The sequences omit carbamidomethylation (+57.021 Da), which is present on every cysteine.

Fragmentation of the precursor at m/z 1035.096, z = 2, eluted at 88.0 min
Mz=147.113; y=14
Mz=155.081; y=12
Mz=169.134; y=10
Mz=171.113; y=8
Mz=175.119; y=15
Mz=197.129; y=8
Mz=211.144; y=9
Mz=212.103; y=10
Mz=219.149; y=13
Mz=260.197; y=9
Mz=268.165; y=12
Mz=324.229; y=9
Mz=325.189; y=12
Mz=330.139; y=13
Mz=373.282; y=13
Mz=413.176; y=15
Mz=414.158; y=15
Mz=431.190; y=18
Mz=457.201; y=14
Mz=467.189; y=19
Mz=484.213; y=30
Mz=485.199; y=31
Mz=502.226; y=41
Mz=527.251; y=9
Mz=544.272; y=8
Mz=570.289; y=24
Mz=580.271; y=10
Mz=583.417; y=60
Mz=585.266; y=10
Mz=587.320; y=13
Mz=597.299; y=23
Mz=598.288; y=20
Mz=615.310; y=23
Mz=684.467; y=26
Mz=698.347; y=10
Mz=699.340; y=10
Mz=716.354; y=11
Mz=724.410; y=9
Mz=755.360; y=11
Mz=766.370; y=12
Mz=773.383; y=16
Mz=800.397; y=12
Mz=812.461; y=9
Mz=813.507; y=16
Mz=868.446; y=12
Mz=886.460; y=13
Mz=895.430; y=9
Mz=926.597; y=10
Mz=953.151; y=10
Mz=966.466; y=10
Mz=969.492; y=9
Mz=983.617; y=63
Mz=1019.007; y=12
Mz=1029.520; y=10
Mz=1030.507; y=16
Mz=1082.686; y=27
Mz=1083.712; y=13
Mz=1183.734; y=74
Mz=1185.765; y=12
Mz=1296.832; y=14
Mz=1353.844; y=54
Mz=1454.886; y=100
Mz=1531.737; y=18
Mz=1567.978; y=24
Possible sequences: {"ATGSNAITGITVGLETPILIK": 0.99}
Modifications: none
Theoretical neutral mass: 2068.1780 Da
Matched intensity: 73%
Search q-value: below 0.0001
Protein: Ankyrin repeat domain protein (Esi_0169_0059, D7FMG7)
Taxon: Ectocarpus siliculosus
Fragment matches:
Mz=147.113; y=14; annotation=y1
Mz=155.081; y=12; annotation=b2-18
Mz=169.134; y=10; annotation=?
Mz=171.113; y=8; annotation=internal GI
Mz=175.119; y=15; annotation=?
Mz=197.129; y=8; annotation=?
Mz=211.144; y=9; annotation=internal PI
Mz=212.103; y=10; annotation=b3-18
Mz=219.149; y=13; annotation=?
Mz=260.197; y=9; annotation=y2
Mz=268.165; y=12; annotation=?
Mz=324.229; y=9; annotation=internal PIL
Mz=325.189; y=12; annotation=?
Mz=330.139; y=13; annotation=?
Mz=373.282; y=13; annotation=y3
Mz=413.176; y=15; annotation=b5-18
Mz=414.158; y=15; annotation=b5-17
Mz=431.190; y=18; annotation=b5
Mz=457.201; y=14; annotation=?
Mz=467.189; y=19; annotation=?
Mz=484.213; y=30; annotation=b6-18
Mz=485.199; y=31; annotation=b6-17
Mz=502.226; y=41; annotation=b6
Mz=527.251; y=9; annotation=?
Mz=544.272; y=8; annotation=?
Mz=570.289; y=24; annotation=?
Mz=580.271; y=10; annotation=?
Mz=583.417; y=60; annotation=y5
Mz=585.266; y=10; annotation=?
Mz=587.320; y=13; annotation=a7
Mz=597.299; y=23; annotation=b7-18
Mz=598.288; y=20; annotation=b7-17
Mz=615.310; y=23; annotation=b7
Mz=684.467; y=26; annotation=y6
Mz=698.347; y=10; annotation=b8-18
Mz=699.340; y=10; annotation=b8-17
Mz=716.354; y=11; annotation=b8
Mz=724.410; y=9; annotation=?
Mz=755.360; y=11; annotation=b9-18
Mz=766.370; y=12; annotation=?
Mz=773.383; y=16; annotation=b9
Mz=800.397; y=12; annotation=?
Mz=812.461; y=9; annotation=?
Mz=813.507; y=16; annotation=y7
Mz=868.446; y=12; annotation=b10-18
Mz=886.460; y=13; annotation=b10
Mz=895.430; y=9; annotation=?
Mz=926.597; y=10; annotation=y8
Mz=953.151; y=10; annotation=?
Mz=966.466; y=10; annotation=?
Mz=969.492; y=9; annotation=b11-18
Mz=983.617; y=63; annotation=y9
Mz=1019.007; y=12; annotation=?
Mz=1029.520; y=10; annotation=?
Mz=1030.507; y=16; annotation=?
Mz=1082.686; y=27; annotation=y10
Mz=1083.712; y=13; annotation=?
Mz=1183.734; y=74; annotation=y11
Mz=1185.765; y=12; annotation=?
Mz=1296.832; y=14; annotation=y12
Mz=1353.844; y=54; annotation=y13
Mz=1454.886; y=100; annotation=y14
Mz=1531.737; y=18; annotation=?
Mz=1567.978; y=24; annotation=y15

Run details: This one is from Ectocarpus siliculosus. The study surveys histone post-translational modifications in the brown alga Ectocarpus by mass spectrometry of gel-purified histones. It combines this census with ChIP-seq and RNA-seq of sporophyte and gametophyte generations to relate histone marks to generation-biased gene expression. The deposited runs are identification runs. Experimental condition: strain: Ec32; material: histones from isolated nuclei; extract: acid-extracted histones, SDS-PAGE gel band, protease digest. Digest: trypsin. Setup: Q Exactive HF-X, HCD.